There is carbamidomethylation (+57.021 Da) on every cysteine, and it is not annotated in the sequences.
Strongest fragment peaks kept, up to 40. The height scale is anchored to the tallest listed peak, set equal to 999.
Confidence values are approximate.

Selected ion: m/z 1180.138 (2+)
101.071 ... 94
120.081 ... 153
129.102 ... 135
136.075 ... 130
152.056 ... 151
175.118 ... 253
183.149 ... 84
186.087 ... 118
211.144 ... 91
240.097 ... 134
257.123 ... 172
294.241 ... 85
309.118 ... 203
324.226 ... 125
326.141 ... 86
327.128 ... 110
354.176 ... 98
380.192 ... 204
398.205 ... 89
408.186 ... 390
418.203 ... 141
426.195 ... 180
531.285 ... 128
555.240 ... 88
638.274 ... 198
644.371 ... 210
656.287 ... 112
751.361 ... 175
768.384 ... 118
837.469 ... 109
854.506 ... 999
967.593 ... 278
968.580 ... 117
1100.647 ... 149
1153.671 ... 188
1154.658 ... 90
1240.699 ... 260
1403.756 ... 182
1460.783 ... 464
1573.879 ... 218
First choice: QGASVETLLGYSWLPILLNER (99%)
Modified residues: none; Chemical formula: C108H171N27O32; Calculated monoisotopic mass: 2358.2583 Da; Cleavages seen: 13 of 20; Protein's organism: Homo sapiens; Measured neutral mass: 2358.261 Da
Marked peaks:
y1 175.118
y3 418.203
y4 531.285
y5 644.371
y7 854.506
y8 967.593
y9 1153.671
y10 1240.699
y11 1403.756
y12 1460.783
y13 1573.879
b2 186.087
b3 257.123
b3-NH3 240.097
b4-H2O 326.141
b4-NH3 327.128
b5-NH3 426.195
b6-NH3 555.240
b7-NH3 656.287
b8-H2O 768.384
a1 101.071
int. LP-CO 183.149
int. LP 211.144
int. LPI 324.226
imm. Y 136.075

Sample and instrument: The material is from Homo sapiens. Digestion enzyme: trypsin. The data were collected using HCD fragmentation.